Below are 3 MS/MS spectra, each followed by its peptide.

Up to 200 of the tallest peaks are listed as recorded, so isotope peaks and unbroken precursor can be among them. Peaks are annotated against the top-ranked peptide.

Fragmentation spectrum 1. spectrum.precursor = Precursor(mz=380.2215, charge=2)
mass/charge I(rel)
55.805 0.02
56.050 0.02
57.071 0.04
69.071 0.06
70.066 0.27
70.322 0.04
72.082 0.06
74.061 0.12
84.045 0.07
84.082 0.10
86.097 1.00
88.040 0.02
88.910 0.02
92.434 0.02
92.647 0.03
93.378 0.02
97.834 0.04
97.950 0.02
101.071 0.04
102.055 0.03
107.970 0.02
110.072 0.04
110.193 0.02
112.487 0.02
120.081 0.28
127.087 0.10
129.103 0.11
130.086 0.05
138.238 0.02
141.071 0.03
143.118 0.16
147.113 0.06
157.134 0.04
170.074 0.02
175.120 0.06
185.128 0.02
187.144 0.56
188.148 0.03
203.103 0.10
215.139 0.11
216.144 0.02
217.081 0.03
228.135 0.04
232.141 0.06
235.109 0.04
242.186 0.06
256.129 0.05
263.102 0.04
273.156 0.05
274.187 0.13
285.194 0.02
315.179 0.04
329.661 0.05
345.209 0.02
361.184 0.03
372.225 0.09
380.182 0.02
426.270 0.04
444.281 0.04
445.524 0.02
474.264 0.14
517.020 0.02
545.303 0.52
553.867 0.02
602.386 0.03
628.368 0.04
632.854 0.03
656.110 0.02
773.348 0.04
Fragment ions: y1 +R 175.12, y2 +G 232.14, y3 +E 361.18, y4 +L 474.26, y5 +A 545.30, y5++ 273.16, b2 +TL 215.14, a1 74.06, a2 187.14, internal LA-CO 157.13, internal LA 185.13, E-H2O immonium 84.05, L/I immonium 86.10, E immonium 102.06, a2 isotope 188.15, b2 isotope 216.14
Top candidate: TLALEGR
Conf.: good, 90%
Other contenders: n/a

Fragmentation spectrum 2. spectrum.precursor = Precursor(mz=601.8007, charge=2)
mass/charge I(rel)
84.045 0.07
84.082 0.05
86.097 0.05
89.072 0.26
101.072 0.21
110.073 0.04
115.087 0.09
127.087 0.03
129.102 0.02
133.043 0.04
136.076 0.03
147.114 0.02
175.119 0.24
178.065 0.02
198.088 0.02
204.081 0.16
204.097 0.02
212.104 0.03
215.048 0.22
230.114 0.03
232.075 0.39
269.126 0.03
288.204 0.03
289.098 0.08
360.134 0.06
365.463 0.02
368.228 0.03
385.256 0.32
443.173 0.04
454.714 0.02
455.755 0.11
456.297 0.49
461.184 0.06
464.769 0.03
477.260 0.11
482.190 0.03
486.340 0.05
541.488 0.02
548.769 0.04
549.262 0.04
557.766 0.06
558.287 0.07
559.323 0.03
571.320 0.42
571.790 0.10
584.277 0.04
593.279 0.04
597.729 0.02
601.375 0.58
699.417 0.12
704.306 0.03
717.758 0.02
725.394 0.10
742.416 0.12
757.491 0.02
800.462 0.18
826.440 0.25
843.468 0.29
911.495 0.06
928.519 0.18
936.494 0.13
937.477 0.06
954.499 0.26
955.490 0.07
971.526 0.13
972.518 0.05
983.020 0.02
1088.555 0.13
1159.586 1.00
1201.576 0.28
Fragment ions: y1 +R 175.12, y2 +L 288.20, y3 +P 385.26, y6 +PPY 742.42, y9 +AAS 971.53, b2 +AC[Carbamidomethyl] 232.08, b5 +AAS 461.18, y3-NH3 368.23, y6-NH3 725.39, y9-NH3 954.50, y9-H2O++ 477.26, y10-NH3++ 557.77, b5-H2O 443.17, a2 204.08, p-NH3++ 593.28, internal AAS-H2O 212.10, internal AAS 230.11, L/I immonium 86.10, C(cam) immonium 133.04, Y immonium 136.08
Top candidate: AC[Carbamidomethyl]AASPPYPLR
Conf.: firm, 98%
Other contenders: n/a

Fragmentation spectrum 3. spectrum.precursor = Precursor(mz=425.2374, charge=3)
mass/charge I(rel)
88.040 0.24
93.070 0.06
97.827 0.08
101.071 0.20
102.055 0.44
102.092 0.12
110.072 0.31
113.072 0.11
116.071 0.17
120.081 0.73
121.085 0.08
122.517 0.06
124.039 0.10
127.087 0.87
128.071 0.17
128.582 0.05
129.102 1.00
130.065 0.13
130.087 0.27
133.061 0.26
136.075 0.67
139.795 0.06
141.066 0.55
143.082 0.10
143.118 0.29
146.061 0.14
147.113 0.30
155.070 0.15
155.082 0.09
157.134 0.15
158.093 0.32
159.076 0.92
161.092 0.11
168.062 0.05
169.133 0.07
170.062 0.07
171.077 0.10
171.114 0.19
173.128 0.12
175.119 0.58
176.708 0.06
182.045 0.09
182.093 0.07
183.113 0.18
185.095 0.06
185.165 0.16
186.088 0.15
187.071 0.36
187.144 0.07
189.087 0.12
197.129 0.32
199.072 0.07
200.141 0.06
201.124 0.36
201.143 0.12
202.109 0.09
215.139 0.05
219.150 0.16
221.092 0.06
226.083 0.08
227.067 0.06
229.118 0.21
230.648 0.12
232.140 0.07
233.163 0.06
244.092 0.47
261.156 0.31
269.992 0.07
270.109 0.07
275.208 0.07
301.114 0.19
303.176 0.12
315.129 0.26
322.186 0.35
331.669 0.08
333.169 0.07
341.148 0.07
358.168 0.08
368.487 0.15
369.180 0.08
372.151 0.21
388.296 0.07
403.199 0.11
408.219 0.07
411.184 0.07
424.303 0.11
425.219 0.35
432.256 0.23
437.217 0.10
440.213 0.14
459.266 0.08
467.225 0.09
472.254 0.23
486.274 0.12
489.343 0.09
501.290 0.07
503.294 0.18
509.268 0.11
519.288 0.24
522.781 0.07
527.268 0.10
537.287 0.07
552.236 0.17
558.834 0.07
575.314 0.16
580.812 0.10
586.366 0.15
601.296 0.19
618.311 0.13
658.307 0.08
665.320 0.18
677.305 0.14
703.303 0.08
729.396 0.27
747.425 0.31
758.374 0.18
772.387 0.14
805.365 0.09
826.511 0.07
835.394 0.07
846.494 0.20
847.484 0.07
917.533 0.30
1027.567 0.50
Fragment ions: y1 +K 147.11, y2 +K 275.21, y3 +I 388.30, y4 +T 489.34, y6 +EE 747.43, y7 +V 846.49, y8 +A 917.53, y8++ 459.27, y10++ +DQ 580.81, b2 +LD 229.12, y1-H2O 129.10, y1-NH3 130.09, b4-NH3 411.18, b5-H2O 509.27, a2 201.12, D immonium 88.04, Q immonium 101.07, E immonium 102.06
Top candidate: LDQAVEETIKK
Conf.: good, 90%
Other contenders: n/a

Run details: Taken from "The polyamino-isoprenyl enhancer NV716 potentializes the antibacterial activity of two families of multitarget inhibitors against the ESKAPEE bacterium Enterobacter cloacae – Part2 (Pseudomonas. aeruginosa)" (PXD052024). Sample: Pseudomonas aeruginosa BWHPSA046. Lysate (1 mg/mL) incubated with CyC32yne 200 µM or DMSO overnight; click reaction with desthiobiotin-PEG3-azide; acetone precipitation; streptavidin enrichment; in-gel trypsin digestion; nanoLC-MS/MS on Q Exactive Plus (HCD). Digestion was done with trypsin. The instrument used was Q Exactive Plus. Fragments with a clear isotope pattern were recalculated as singly charged ions.